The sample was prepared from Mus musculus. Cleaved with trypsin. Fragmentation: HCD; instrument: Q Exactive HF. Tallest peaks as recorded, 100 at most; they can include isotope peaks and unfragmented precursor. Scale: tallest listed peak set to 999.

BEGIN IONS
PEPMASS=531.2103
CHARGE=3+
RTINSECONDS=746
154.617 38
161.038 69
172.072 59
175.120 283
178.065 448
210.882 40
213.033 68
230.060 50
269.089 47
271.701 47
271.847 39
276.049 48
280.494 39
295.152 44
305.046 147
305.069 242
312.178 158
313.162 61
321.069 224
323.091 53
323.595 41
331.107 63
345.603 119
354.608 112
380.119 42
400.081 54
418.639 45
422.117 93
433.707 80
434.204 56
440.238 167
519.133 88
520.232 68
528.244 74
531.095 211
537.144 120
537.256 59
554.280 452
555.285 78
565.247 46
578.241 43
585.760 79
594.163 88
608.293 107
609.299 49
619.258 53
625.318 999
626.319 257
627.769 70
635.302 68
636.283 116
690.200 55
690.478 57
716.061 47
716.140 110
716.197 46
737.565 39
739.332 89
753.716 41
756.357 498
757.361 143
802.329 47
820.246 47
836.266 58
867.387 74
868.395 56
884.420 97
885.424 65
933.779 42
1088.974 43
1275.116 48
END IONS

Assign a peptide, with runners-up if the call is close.
#1 C(+57.02)C(+57.02)TDGNQMANQHR | 99%

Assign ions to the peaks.
175.12 y1, 312.18 y2, 440.24 y3, 554.28 y4, 625.32 y5, 313.16 y5^2, 756.36 y6, 884.42 y7, 528.24 y9^2, 585.76 y10^2, 636.28 y11^2, 321.07 b2, 422.12 b3, 537.14 b4, 594.16 b5, 836.27 b7, 295.15 y2-NH3, 537.26 y4-NH3, 608.29 y5-NH3, 739.33 y6-NH3, 867.39 y7-NH3, 627.77 y11-NH3^2, 519.13 b4-H2O, 690.20 b6-H2O, 172.07 internal GN, 555.29 y4 iso1, 609.30 y5-NH3 iso1, 626.32 y5 iso1, 757.36 y6 iso1, 868.40 y7-NH3 iso1, 885.42 y7 iso1

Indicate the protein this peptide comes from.
Fibulin-1 (Fbln1, Q08879), residues 36 to 48.

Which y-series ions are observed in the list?
y1, y2, y3, y4, y5, y6, y7, y9, y10 and y11.

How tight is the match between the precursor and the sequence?
Theoretical m/z 531.2101; mass error +0.3 ppm.